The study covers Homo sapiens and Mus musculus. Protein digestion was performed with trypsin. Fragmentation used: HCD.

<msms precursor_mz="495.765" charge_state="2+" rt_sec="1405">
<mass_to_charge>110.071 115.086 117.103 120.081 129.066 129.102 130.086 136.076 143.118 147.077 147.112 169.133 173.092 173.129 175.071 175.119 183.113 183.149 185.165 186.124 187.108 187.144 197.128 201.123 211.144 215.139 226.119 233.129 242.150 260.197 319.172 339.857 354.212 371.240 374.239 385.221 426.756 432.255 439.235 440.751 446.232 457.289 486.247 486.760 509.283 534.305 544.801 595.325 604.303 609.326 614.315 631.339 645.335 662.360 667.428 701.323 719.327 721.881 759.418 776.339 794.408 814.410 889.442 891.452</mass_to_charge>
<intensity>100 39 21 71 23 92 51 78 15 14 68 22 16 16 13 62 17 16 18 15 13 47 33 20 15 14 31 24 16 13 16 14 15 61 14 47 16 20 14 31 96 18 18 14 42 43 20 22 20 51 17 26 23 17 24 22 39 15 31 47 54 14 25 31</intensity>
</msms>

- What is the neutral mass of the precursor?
  989.515 Da, where the mass equals 2 times (m/z − 1.00728).

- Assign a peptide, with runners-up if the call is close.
  1. VPYQELGGK (99%)

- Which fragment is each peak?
  446.232 = y_8²⁺, 129.102 = y_1-H2O, 136.076 = imm Y, 147.112 = y_1, 794.408 = y_7, 130.086 = y_1-NH3, 197.128 = b_2, 891.452 = y_8, 631.339 = y_6, 169.133 = a_2, 614.315 = y_6-NH3, 186.124 = y_2-H2O, 486.760 = parent-H2O²⁺, 374.239 = y_4, 187.108 = y_2-NH3

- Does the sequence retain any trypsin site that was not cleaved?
  None were missed.

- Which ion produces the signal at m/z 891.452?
  m/z 891.452 represents y_8, namely the last 8 residues (PYQELGGK), charge 1+.